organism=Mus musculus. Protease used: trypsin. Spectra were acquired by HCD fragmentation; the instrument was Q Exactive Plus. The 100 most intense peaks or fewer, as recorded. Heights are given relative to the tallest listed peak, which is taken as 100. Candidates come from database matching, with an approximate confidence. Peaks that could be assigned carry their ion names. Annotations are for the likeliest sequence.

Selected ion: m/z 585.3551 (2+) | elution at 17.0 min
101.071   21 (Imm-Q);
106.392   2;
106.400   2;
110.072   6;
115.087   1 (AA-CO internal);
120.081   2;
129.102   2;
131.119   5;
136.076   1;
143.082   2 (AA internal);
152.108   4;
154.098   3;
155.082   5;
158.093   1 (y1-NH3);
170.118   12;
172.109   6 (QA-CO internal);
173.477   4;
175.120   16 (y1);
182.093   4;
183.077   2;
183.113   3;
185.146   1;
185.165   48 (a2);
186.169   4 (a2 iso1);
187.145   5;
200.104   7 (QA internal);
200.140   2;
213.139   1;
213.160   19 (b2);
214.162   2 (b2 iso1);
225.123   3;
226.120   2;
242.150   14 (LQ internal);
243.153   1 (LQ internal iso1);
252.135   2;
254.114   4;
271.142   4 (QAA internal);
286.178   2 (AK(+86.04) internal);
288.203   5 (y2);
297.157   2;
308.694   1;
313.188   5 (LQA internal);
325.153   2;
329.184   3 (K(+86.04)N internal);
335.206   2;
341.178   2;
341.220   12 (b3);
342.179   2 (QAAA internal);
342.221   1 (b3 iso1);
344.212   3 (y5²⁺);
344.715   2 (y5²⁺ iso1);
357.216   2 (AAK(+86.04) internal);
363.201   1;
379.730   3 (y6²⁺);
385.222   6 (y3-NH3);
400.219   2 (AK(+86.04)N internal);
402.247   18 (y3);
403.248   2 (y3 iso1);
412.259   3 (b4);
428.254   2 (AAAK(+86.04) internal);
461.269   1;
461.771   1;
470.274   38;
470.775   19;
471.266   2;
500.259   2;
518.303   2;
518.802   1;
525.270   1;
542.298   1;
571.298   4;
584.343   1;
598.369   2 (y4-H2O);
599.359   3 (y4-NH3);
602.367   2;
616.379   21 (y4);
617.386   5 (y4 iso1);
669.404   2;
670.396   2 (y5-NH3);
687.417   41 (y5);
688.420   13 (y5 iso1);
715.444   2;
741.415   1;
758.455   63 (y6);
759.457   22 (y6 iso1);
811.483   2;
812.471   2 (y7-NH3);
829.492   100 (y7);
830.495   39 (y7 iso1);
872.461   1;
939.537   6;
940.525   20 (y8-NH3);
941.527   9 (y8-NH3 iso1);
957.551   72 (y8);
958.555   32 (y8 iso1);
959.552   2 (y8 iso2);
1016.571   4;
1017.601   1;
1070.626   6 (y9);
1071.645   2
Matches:
  VLQAAAK(+86.04)NIR, 90%
Molecular formula: C51H92N16O15; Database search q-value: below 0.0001; Source protein: V-type proton ATPase 116 kDa subunit a 1 (Atp6v0a1, Q9Z1G4); Species: Mus musculus; Observed mass: 1168.696 Da; Stretches of unproven order: none